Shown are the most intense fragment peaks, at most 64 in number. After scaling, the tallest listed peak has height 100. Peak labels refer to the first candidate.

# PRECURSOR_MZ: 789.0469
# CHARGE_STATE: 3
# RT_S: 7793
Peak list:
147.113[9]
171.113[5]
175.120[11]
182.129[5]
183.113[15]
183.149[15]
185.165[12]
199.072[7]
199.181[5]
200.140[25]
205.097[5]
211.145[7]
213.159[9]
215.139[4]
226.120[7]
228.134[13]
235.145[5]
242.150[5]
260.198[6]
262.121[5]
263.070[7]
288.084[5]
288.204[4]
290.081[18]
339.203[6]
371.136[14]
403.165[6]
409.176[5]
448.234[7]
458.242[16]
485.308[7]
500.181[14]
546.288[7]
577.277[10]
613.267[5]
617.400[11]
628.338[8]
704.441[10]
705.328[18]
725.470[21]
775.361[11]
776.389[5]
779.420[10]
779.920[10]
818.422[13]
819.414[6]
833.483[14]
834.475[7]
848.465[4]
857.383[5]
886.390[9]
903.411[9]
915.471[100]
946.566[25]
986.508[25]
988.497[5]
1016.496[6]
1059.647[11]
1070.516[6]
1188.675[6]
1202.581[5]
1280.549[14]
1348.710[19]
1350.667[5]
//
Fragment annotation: 175.120: y1; 185.165: a2; 213.159: b2; 288.084: DGD internal; 339.203: PLQ internal; 403.165: EIC(+57.02) internal; 448.234: y3; 458.242: y7++; 577.277: y4; 628.338: b7; 705.328: y5; 818.422: y6; 915.471: y7; 986.508: y8; 1280.549: b13
Peptide candidates:
- LVATDGAFSMDGDVAPLQEIC(+57.02)R (confidence 90%)
PTMs: carbamidomethylation on C21 | Molecular formula: C100H161N27O35S2 | Calculated monoisotopic mass: 2364.1090 Da | Precursor mass error: +4.2 ppm | Matched intensity: 37% | Cleavages seen: 10 of 21 | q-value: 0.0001 | Taxon: Rattus norvegicus | Neutral mass: 2364.119 Da | Order not fixed by the main ion series: L1-V2, A3-A7, F8-D13, I20-C21

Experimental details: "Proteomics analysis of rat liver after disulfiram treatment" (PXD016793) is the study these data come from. Source species: Rattus norvegicus. Conditions of this sample: strain: Sprague-Dawley; material: liver; treatment: none (standard diet alone); dose: 0 mg/kg body weight; medium: standard diet; time: 12 weeks. Protease: trypsin. The measurements used Q Exactive as the mass spectrometer and HCD for fragmentation.